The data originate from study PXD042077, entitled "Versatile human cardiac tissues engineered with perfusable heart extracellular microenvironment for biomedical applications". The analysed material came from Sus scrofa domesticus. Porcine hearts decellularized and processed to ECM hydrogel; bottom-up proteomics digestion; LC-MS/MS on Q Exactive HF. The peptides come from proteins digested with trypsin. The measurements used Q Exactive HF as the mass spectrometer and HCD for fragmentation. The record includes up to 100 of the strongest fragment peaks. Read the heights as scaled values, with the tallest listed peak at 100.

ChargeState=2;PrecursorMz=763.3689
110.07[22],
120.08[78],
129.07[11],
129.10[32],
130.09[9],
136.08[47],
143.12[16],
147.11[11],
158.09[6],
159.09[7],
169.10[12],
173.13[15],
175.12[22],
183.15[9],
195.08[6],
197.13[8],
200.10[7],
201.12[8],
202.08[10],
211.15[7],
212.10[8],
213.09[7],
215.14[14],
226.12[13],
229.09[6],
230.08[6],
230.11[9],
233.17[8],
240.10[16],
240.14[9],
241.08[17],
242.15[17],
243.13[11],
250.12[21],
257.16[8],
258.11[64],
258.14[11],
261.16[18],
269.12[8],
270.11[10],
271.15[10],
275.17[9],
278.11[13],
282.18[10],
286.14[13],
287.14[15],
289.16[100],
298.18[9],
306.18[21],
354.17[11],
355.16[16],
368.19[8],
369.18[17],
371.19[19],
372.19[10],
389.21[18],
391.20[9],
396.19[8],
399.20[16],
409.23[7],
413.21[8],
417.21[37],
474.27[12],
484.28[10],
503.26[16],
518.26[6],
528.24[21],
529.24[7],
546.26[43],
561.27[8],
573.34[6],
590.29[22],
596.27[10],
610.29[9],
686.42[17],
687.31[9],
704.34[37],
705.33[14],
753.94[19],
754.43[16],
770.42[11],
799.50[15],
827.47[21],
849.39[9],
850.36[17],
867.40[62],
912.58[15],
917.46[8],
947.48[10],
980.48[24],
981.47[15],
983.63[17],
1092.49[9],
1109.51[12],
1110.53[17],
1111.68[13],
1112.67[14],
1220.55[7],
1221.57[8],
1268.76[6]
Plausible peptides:
- (fo)-FLQEIYNSNNQK	85%
Modified residues: formylation on the N-terminus; Theoretical neutral mass: 1524.7209 Da; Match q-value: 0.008; Observed mass: 1524.723 Da; Residues whose order the peaks leave open: F1-L2
Annotated peaks:
* 120.08 = immonium F
* 129.10 = y1-H2O
* 130.09 = y1-NH3
* 136.08 = immonium Y
* 147.11 = y1
* 202.08 = int. NS
* 215.14 = int. EI-CO
* 229.09 = int. NN
* 230.11 = int. QE-CO
* 240.10 = int. QE-H2O
* 242.15 = int. LQ
* 243.13 = int. EI
* 250.12 = int. YN-CO
* 257.16 = y2-H2O
* 258.11 = int. QE
* 258.14 = y2-NH3
* 261.16 = a2
* 271.15 = b2-H2O
* 275.17 = y2
* 278.11 = int. YN
* 289.16 = b2
* 371.19 = int. LQE
* 372.19 = y3-NH3
* 389.21 = y3
* 391.20 = int. IYN
* 399.20 = b3-H2O
* 417.21 = b3
* 484.28 = int. LQEI
* 503.26 = y4
* 528.24 = b4-H2O
* 546.26 = b4
* 590.29 = y5
* 610.29 = y10-H2O^2+
* 687.31 = y6-NH3
* 704.34 = y6
* 849.39 = y7-H2O
* 850.36 = y7-NH3
* 867.40 = y7
* 980.48 = y8
* 1092.49 = y9-NH3
* 1109.51 = y9
* 1220.55 = y10-NH3